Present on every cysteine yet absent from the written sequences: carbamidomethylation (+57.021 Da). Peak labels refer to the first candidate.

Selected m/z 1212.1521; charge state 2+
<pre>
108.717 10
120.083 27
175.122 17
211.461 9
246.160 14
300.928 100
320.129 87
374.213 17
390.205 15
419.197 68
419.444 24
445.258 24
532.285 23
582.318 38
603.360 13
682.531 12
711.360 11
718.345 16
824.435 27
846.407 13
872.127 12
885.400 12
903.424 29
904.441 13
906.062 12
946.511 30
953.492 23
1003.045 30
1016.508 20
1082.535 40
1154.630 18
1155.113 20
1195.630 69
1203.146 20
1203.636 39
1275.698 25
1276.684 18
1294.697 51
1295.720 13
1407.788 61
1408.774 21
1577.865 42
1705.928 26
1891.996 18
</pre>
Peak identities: y1 +R at 175.122 | y2 +A at 246.160 | y3 +Q at 374.213 | y4 +A at 445.258 | y5 +H at 582.318 | y6 +E at 711.360 | y7 +L at 824.435 | y8 +E at 953.492 | y9 +E at 1082.535 | y10 +I at 1195.630 | y11 +V at 1294.697 | y12 +L at 1407.788 | y14 +GI at 1577.865 | y16 +GA at 1705.928 | y18 +GE at 1891.996 | y18^2+ at 946.511 | y19^2+ +I at 1003.045 | y22^2+ +GFV at 1154.630 | b3 +DGF at 320.129 | b4 +V at 419.197 | b5 +I at 532.285 | b7 +GE at 718.345 | b9 +GA at 846.407 | b10 +G at 903.424 | b11 +I at 1016.508 | y11-H2O at 1276.684 | b10-H2O at 885.400 | precursor-H2O^2+ at 1203.146 | precursor-NH3^2+ at 1203.636 | imm F at 120.083
Top candidate: DGFVIGEGAGILVIEELEHAQAR
Confidence in the match: 99%
Alternatives: none close
Modified residues: none
Chemical formula: C107H171N29O35
Matched intensity: 76%
Bond coverage: 19 of 22
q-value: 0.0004
Taxon: Brochothrix thermosphacta
Observed mass: 2422.290 Da
Order not fixed by the main ion series: G2-F3, G6-E7, G8-A9

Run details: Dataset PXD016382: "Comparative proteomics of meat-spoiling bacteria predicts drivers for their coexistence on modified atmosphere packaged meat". Sample conditions: material: bacterial cells; medium: meat simulation medium; time: exponential growth phase. Enzymatic digestion was performed using trypsin. For these measurements the instrument was Q Exactive HF-X and fragmentation was done by HCD.